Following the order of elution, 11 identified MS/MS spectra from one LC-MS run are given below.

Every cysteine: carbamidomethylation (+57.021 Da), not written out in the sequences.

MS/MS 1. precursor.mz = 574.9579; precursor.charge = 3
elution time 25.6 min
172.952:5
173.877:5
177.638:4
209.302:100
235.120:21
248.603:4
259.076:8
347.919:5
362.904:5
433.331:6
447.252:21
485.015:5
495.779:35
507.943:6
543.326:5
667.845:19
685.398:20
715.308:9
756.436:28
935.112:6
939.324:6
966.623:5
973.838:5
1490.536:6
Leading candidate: QM[+15.9949]IGATDPHAAAPGTIR, 90%
Precursor mass error: -0.0 ppm
Intensity explained: 49%
Source protein: Nucleoside diphosphate kinase (ndk, P74494)
Precursor neutral mass: 1721.852 Da
Labelled peaks: 495.779 y_10^2; 756.436 y_8; 447.252 y_9^2; 235.120 internal PH; 685.398 y_7; 667.845 y_14^2; 715.308 b_7-H2O; 259.076 b_2-NH3; 543.326 y_5

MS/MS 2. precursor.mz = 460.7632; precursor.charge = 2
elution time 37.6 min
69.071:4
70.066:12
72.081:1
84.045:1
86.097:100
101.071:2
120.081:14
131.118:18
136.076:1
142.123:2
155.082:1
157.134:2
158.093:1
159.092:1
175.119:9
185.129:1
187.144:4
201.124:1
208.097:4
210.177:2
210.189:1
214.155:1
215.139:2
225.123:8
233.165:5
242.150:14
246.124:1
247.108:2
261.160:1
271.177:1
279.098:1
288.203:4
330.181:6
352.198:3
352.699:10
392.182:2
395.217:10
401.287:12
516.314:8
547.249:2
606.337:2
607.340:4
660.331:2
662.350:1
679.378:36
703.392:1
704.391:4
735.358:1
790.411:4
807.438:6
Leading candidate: IQYDLIR, 99%
Precursor mass error: -0.9 ppm
Intensity explained: 66%
Source protein: ATP-dependent DNA helicase (uvrD, P73465)
Precursor neutral mass: 919.512 Da
Labelled peaks: 86.097 immonium L/I; 679.378 y_5; 242.150 b_2; 401.287 y_3; 395.217 y_6-H2O^2; 175.119 y_1; 516.314 y_4; 225.123 b_2-NH3; 807.438 y_6; 790.411 y_6-NH3; 288.203 y_2; 392.182 internal YDL; 101.071 immonium Q; 214.155 a_2; 271.177 y_2-NH3; 136.076 immonium Y; 158.093 y_1-NH3; 662.350 y_5-NH3; 279.098 internal YD; 84.045 immonium Q-NH3

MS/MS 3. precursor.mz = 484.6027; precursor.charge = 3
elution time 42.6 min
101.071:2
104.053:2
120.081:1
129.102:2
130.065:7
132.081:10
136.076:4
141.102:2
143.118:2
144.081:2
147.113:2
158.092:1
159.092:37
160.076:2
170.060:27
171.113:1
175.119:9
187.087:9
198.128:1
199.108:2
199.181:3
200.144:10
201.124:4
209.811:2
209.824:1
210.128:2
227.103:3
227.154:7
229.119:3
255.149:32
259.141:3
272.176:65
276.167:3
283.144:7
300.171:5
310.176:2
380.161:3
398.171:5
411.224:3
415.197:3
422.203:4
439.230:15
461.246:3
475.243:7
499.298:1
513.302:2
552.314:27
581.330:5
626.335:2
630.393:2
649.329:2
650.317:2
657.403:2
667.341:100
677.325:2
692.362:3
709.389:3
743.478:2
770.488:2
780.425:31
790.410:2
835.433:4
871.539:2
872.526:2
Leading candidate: LLTQGMVQGITYK, 90%
Precursor mass error: +0.6 ppm
Intensity explained: 7%
Source protein: Leucine--tRNA ligase (leuS, P73274)
Precursor neutral mass: 1450.786 Da
Labelled peaks: 581.330 y_5; 136.076 immonium Y; 692.362 y_6-NH3; 411.224 y_3; 709.389 y_6; 199.181 a_2; 461.246 y_8-H2O^2; 147.113 y_1; 310.176 y_2; 626.335 b_6-H2O; 101.071 immonium Q; 513.302 b_5; 104.053 immonium M; 129.102 y_1-H2O
Likely also present: WIDIYTR [z=2] - 175.119 y_1; 276.167 y_2; 300.171 b_2; 415.197 b_3; 439.230 y_3; 552.314 y_4; 667.341 y_5; 780.425 y_6

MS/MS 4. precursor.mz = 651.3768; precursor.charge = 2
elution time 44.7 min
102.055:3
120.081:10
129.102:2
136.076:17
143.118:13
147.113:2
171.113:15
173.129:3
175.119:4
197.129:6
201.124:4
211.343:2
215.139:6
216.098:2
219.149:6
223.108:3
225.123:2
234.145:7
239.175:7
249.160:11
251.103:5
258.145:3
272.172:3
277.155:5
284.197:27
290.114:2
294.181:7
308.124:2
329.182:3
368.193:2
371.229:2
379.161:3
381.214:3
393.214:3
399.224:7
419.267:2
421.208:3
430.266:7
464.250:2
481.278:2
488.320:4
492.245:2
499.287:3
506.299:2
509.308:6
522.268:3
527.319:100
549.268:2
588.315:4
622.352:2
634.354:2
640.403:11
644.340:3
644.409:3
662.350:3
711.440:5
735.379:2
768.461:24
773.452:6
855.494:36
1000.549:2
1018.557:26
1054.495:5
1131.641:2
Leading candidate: GLIYSGALPPVSK, 99%
Precursor mass error: -0.0 ppm
Intensity explained: 77%
Source protein: Pyruvate kinase 2 (pyk2, P73534)
Precursor neutral mass: 1300.739 Da
Labelled peaks: 527.319 y_5; 855.494 y_9; 284.197 b_3; 1018.557 y_10; 768.461 y_8; 136.076 immonium Y; 171.113 b_2; 143.118 a_2; 640.403 y_6; 249.160 internal IY-CO; 294.181 internal PPV; 234.145 y_2; 430.266 y_4; 509.308 y_5-H2O; 197.129 internal PV; 711.440 y_7; 251.103 internal YS; 277.155 internal IY; 381.214 internal PPVS; 662.350 b_7; 223.108 internal YS-CO; 644.340 b_7-H2O; 329.182 internal SGAL; 421.208 internal IYSG; 379.161 internal YSGA; 308.124 internal YSG; 216.098 internal SGA; 129.102 y_1-H2O; 290.114 internal YSG-H2O; 1131.641 y_11; 634.354 a_7; 1000.549 y_10-H2O; 147.113 y_1

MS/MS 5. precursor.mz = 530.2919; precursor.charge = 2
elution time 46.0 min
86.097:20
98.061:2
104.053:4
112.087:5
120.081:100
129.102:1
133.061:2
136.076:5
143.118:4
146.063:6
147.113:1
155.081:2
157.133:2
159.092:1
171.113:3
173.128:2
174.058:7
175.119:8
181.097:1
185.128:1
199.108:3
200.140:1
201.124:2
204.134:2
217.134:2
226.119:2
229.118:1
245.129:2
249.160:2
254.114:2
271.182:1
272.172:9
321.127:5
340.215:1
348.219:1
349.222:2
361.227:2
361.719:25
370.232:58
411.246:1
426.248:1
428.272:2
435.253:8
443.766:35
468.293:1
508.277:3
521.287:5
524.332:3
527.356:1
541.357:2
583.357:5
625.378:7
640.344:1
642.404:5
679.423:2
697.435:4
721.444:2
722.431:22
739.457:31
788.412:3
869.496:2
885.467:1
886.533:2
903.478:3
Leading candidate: [+42.0106]-MFPTIRPR, 99%
Precursor mass error: -0.3 ppm
Intensity explained: 87%
Source protein: Delta-aminolevulinic acid dehydratase (hemB, P77969)
Precursor neutral mass: 1058.569 Da
Labelled peaks: 120.081 immonium F; 370.232 y_6^2; 443.766 y_7^2; 739.457 y_6; 361.719 y_6-NH3^2; 722.431 y_6-NH3; 86.097 immonium L/I; 272.172 y_2; 435.253 y_7-NH3^2; 175.119 y_1; 625.378 y_5-NH3; 174.058 b_1; 146.063 a_1; 321.127 b_2; 521.287 parent-H2O^2; 642.404 y_5; 112.087 immonium R-NH3; 104.053 immonium M; 171.113 internal PT-CO; 199.108 internal PT; 788.412 b_6; 524.332 y_4-NH3; 361.227 y_6-H2O^2; 886.533 y_7; 245.129 internal FP; 428.272 y_3; 869.496 y_7-NH3; 541.357 y_4; 721.444 y_6-H2O; 217.134 internal FP-CO; 468.293 internal PTIR; 271.182 y_4^2; 885.467 b_7; 181.097 internal PT-H2O; 411.246 y_3-NH3

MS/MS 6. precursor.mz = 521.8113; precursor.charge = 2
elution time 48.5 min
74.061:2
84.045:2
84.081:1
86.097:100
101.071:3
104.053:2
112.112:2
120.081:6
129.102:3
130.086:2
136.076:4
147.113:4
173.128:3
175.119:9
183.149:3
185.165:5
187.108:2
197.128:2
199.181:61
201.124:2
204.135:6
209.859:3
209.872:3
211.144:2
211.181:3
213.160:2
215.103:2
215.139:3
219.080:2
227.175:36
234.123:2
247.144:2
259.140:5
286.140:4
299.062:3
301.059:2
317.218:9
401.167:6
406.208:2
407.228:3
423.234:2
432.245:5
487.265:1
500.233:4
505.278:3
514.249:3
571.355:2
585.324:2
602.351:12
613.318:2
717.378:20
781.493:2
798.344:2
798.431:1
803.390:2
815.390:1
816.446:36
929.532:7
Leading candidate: ILVDGLDIGK, 99%
Precursor mass error: +1.0 ppm
Intensity explained: 77%
Source protein: HlyB family (hlyB, P74176)
Precursor neutral mass: 1041.608 Da
Labelled peaks: 86.097 immonium L/I; 199.181 a_2; 816.446 y_8; 227.175 b_2; 717.378 y_7; 602.351 y_6; 317.218 y_3; 929.532 y_9; 204.135 y_2; 401.167 internal DGLD; 432.245 y_4; 185.165 internal LV-CO; 147.113 y_1; 286.140 internal DGL; 129.102 y_1-H2O; 585.324 y_6-NH3; 213.160 internal LV; 187.108 y_2-NH3; 215.103 internal VD; 130.086 y_1-NH3; 798.431 y_8-H2O; 84.081 immonium K-NH3

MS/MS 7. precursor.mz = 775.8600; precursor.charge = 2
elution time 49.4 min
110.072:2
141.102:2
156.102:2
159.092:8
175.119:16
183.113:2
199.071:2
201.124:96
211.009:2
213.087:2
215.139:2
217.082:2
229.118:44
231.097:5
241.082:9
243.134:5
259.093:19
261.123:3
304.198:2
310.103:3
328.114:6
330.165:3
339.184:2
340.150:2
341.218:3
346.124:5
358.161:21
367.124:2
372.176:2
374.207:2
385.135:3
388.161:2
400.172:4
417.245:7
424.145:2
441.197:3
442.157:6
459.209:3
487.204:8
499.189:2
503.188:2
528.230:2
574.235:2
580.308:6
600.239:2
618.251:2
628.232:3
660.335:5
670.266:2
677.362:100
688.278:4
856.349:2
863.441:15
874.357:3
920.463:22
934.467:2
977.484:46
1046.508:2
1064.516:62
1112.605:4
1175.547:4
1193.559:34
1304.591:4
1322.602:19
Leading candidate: DIEESGGWPYIER, 99%
Precursor mass error: +0.4 ppm
Intensity explained: 91%
Source protein: Slr0443 protein (slr0443, P74379)
Precursor neutral mass: 1549.705 Da
Labelled peaks: 677.362 y_5; 201.124 a_2; 1064.516 y_9; 977.484 y_8; 229.118 b_2; 1193.559 y_10; 920.463 y_7; 358.161 b_3; 259.093 internal EE; 1322.602 y_11; 175.119 y_1; 863.441 y_6; 241.082 internal EE-H2O; 487.204 b_4; 159.092 immonium W; 417.245 y_3; 328.114 internal EES-H2O; 580.308 y_4; 243.134 internal IE; 231.097 internal EE-CO; 346.124 internal EES; 660.335 y_5-NH3; 1304.591 y_11-H2O; 688.278 b_7; 1175.547 y_10-H2O; 459.209 a_4; 330.165 a_3; 874.357 b_8; 261.123 internal PY; 388.161 internal SGGW; 217.082 internal ES; 340.150 b_3-H2O; 574.235 b_5; 1046.508 y_9-H2O; 199.071 internal ES-H2O; 670.266 b_7-H2O; 856.349 b_8-H2O; 372.176 internal IEE; 374.207 internal PYI; 215.139 internal IE-CO

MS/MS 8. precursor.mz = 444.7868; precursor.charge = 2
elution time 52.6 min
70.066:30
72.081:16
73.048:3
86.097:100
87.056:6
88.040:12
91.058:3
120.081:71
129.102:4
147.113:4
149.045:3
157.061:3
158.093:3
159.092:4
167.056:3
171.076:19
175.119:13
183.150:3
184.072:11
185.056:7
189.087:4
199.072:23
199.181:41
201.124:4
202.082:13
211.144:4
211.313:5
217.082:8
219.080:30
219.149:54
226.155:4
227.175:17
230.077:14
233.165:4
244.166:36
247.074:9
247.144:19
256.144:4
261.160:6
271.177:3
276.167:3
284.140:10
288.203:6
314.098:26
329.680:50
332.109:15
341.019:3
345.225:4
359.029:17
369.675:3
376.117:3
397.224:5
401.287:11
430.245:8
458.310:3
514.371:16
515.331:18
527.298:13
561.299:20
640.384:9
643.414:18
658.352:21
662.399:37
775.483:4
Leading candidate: ILFGLGIR, 99%
Precursor mass error: -0.3 ppm
Intensity explained: 34%
Source protein: DNA ligase (ligA, P72588)
Precursor neutral mass: 887.559 Da
Labelled peaks: 86.097 immonium L/I; 120.081 immonium F; 199.181 a_2; 662.399 y_6; 515.331 y_5; 227.175 b_2; 175.119 y_1; 288.203 y_2; 775.483 y_7; 345.225 y_3; 458.310 y_4; 271.177 y_2-NH3; 158.093 y_1-NH3

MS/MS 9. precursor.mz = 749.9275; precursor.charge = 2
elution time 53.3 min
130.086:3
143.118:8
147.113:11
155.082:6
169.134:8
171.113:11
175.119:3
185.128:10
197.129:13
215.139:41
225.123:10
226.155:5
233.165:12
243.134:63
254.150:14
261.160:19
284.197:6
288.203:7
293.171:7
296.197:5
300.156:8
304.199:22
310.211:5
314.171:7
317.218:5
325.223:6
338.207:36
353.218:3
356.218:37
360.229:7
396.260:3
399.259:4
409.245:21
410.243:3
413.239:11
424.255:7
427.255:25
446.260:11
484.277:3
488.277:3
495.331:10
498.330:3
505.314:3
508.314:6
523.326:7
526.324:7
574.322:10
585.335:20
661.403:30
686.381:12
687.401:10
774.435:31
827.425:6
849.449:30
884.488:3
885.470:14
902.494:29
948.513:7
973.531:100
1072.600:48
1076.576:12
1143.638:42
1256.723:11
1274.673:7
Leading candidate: ELLAVAQSLQEAVK, 99%
Precursor mass error: +0.1 ppm
Intensity explained: 66%
Source protein: Putative methyl-accepting chemotaxis protein sll0041 (sll0041, Q55445)
Precursor neutral mass: 1497.840 Da
Labelled peaks: 973.531 y_9; 243.134 b_2; 1072.600 y_10; 1143.638 y_11; 215.139 a_2; 356.218 b_3; 338.207 b_3-H2O; 774.435 y_7; 902.494 y_8; 427.255 b_4; 409.245 b_4-H2O; 885.470 y_8-NH3; 147.113 y_1; 171.113 internal AV; 446.260 y_4; 1256.723 y_12; 185.128 internal LA; 225.123 b_2-H2O; 687.401 y_6; 574.322 y_5; 300.156 internal EAV; 143.118 internal AV-CO; 526.324 b_5; 508.314 b_5-H2O; 284.197 internal LAV; 317.218 y_3; 399.259 a_4; 498.330 a_5; 130.086 y_1-NH3; 884.488 y_8-H2O
Likely also present: LFVLNSPSNPTGAVYTPAEIR [z=3] - 175.119 y_1; 261.160 b_2; 288.203 y_2; 360.229 b_3; 585.335 y_5; 686.381 y_6; 849.449 y_7; 948.513 y_8; 1076.576 y_10; 1274.673 y_12

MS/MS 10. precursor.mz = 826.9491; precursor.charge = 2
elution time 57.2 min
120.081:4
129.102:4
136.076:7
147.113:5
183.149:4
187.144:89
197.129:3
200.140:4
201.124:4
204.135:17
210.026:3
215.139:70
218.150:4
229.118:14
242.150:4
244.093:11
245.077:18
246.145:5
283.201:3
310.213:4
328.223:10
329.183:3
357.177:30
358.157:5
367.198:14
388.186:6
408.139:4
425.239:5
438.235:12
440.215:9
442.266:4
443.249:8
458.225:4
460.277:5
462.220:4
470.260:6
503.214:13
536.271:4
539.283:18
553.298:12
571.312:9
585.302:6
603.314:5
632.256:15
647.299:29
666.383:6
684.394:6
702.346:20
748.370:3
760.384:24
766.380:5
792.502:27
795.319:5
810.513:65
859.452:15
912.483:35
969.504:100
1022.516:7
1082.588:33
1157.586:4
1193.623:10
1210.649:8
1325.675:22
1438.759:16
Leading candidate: TILDQLGPIYTAYGK, 99%
Precursor mass error: +0.9 ppm
Intensity explained: 66%
Source protein: Slr0377 protein (slr0377, Q55591)
Precursor neutral mass: 1651.884 Da
Labelled peaks: 969.504 y_9; 187.144 a_2; 215.139 b_2; 912.483 y_8; 1082.588 y_10; 357.177 internal LDQ; 1325.675 y_12; 702.346 y_6; 539.283 y_5; 204.135 y_2; 1438.759 y_13; 367.198 y_3; 229.118 internal LD; 553.298 b_5-H2O; 438.235 y_4; 244.093 internal DQ; 1193.623 y_11-NH3; 328.223 b_3; 571.312 b_5; 443.249 b_4; 1210.649 y_11; 136.076 immonium Y; 470.260 internal ILDQ; 684.394 b_6; 666.383 b_6-H2O; 147.113 y_1; 425.239 b_4-H2O; 129.102 y_1-H2O; 242.150 internal QL; 310.213 b_3-H2O; 201.124 internal LD-CO; 197.129 b_2-H2O

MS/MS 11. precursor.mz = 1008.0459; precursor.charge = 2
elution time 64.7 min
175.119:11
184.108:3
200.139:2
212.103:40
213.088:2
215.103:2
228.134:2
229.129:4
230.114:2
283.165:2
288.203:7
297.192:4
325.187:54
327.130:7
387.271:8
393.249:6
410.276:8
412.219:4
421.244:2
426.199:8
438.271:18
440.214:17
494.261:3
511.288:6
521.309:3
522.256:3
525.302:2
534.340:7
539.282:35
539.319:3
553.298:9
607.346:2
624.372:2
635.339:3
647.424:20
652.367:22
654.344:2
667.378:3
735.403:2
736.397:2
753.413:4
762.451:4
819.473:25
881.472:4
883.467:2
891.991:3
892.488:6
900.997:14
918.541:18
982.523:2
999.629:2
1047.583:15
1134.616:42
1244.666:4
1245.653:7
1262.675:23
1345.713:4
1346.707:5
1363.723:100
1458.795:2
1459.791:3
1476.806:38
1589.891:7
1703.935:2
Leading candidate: VDPNLITQSEVGDLFVIR, 99%
Precursor mass error: +1.9 ppm
Intensity explained: 91%
Source protein: Carbonic anhydrase (ccaA, Q54735)
Precursor neutral mass: 2014.077 Da
Labelled peaks: 1363.723 y_12; 325.187 internal PNL; 1134.616 y_10; 212.103 internal PN; 1476.806 y_13; 539.282 b_5; 819.473 y_7; 1262.675 y_11; 652.367 b_6; 647.424 y_5; 918.541 y_8; 438.271 internal PNLI; 440.214 internal DPNL; 1047.583 y_9; 900.997 y_16^2; 175.119 y_1; 426.199 b_4; 387.271 y_3; 1589.891 y_14; 288.203 y_2; 1245.653 y_11-NH3; 327.130 internal DPN; 534.340 y_4; 511.288 a_5; 892.488 y_16-NH3^2; 1346.707 y_12-NH3; 753.413 b_7; 762.451 y_6; 1345.713 y_12-H2O; 1244.666 y_11-H2O; 881.472 b_8; 891.991 y_16-H2O^2; 184.108 internal PN-CO; 635.339 b_6-NH3; 667.378 internal PNLITQ; 539.319 internal PNLIT; 1459.791 y_13-NH3; 522.256 b_5-NH3; 624.372 a_6; 213.088 internal DP; 1703.935 y_15; 735.403 b_7-H2O; 228.134 internal NL; 230.114 internal TQ; 200.139 internal NL-CO; 215.103 b_2; 1458.795 y_13-H2O

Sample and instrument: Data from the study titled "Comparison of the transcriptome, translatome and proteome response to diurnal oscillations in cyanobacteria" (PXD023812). The sample under study is from Synechocystis sp. PCC 6803 substr. GT-I. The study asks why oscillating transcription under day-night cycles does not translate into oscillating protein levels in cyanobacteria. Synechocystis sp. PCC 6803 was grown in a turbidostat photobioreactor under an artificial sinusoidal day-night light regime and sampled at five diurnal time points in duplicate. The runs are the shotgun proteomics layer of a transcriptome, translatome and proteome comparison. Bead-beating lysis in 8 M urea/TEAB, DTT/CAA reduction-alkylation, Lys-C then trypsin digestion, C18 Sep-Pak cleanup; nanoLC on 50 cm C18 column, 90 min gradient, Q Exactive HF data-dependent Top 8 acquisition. Sample conditions: strain: PCC 6803 substrain GT-I; material: cells; medium: BG-11; setting: turbidostat photobioreactor, artificial day-night light regime, 7% CO2. The enzyme used for digestion was trypsin. Instrument and fragmentation method: Q Exactive HF, HCD.